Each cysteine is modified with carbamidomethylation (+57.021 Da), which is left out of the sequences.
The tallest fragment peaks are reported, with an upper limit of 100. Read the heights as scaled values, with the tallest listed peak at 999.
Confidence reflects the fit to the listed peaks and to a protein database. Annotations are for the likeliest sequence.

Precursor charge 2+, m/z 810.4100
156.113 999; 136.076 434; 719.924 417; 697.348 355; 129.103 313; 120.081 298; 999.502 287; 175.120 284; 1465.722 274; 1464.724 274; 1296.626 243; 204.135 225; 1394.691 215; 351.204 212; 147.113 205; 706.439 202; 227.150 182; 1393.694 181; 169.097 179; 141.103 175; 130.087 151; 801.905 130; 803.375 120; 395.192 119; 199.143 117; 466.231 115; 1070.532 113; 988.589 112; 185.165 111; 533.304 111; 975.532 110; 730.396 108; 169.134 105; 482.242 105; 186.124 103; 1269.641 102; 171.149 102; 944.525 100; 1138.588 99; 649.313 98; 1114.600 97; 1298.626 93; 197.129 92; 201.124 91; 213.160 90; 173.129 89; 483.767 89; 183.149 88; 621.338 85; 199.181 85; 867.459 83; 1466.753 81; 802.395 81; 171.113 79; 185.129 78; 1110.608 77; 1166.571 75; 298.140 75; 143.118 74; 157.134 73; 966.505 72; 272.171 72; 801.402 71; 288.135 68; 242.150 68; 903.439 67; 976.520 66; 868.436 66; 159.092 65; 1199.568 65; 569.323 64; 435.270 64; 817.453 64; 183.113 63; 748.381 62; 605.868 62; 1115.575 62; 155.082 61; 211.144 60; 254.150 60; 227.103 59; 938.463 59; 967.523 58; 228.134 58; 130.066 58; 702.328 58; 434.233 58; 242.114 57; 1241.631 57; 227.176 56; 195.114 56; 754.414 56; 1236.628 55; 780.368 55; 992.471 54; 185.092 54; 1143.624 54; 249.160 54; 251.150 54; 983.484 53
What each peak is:
120.081: Imm-F
129.103: y1-H2O
130.087: y1-NH3
136.076: Imm-Y
147.113: y1
186.124: y2-H2O
199.143: a2
204.135: y2
298.140: internal-PEA
351.204: y3
395.192: internal-APPE
482.242: y4
697.348: y13 2+
702.328: y6
801.402: precursor-H2O 2+
801.905: precursor-NH3 2+
803.375: y7
817.453: b8
975.532: b10
999.502: y9
1070.532: y10
1138.588: b11
1199.568: y11
1241.631: a12
1269.641: b12
1296.626: y12
1393.694: y13
1394.691: y13 isotope
1464.724: y14
1465.722: y14 isotope
Call: [+42.0106]-IAPPEAPVTGYMFGK
ID confidence: firm, 99%
Elemental formula: C76H114N16O21S
Theoretical neutral mass: 1618.8065 Da
Matched intensity: 42%
Bond coverage: 13 of 14
Observed mass: 1618.805 Da

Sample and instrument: Species of origin: Homo sapiens. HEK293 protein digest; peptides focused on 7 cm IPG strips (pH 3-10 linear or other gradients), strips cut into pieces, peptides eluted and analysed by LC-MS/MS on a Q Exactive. The digesting enzyme was trypsin. Fragmentation type: HCD.